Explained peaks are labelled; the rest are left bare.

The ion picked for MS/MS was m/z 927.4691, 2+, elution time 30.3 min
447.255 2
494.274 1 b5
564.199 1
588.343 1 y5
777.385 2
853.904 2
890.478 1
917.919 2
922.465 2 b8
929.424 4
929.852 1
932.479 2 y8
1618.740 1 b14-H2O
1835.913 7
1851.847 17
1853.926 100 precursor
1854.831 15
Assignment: HATALEE[+57.0215]LSEQLEQAK
Confidence: very low
Alternative assignments: HATALE[+57.0215]ELSEQLEQAK (very low)

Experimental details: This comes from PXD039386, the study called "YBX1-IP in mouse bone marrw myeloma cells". The sample was taken from Mus musculus. Sample conditions: material: bone marrow myeloma cells; treatment: immunoprecipitation with anti-YBX1 antibody; extract: YBX1 immunoprecipitate, in-gel trypsin digest. Protein digestion was performed with trypsin. Recorded with CID fragmentation (instrument: Q Exactive HF).